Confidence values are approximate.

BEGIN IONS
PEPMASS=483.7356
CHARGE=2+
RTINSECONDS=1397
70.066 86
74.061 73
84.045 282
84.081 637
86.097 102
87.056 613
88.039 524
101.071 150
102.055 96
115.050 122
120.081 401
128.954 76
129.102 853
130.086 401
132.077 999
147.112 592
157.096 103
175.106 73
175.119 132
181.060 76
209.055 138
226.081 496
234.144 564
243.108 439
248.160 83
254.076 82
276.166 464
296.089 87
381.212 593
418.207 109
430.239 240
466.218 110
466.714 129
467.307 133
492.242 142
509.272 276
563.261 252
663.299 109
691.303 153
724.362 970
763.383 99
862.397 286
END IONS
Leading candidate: NQSQQFSK
How sure: high
PTMs: none
Elemental formula: C40H63N13O15
Calculated mass: 965.4567 Da
Mass error: -0.0 ppm
Explained intensity: 60%
Backbone bonds with an ion: 5 of 7
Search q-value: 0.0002
Protein match: Ras-related protein RSR1 (RSR1, P13856)
Location: 180-187
Taxon: Saccharomyces cerevisiae
Neutral mass: 965.457 Da
Residues whose order the peaks leave open: N1-Q2, S3-Q4
What each peak is: 724.362 -> y6; 129.102 -> y1-H2O; 84.081 -> K-NH3 immonium; 87.056 -> a1; 381.212 -> y3; 147.112 -> y1; 234.144 -> y2; 226.081 -> b2-NH3; 243.108 -> b2; 120.081 -> F immonium; 130.086 -> y1-NH3; 84.045 -> Q-NH3 immonium; 509.272 -> y4; 101.071 -> Q immonium; 492.242 -> y4-NH3

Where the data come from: Sample organism: Saccharomyces cerevisiae. Yeast grown in YPD to mid-log phase and lysed by cryogrinding with NEM. Lysate was native or urea-denatured, then pulled down with OtUBD or control resin and eluted with glycine pH 2.5. Proteins were MMTS-alkylated, trypsin-digested and analysed by LC-MS/MS on a Q Exactive. Experimental condition: material: whole cell lysate, affinity pulldown eluate; medium: YPD; time: mid-exponential phase. Digestion protease: trypsin. The spectra were recorded on Q Exactive.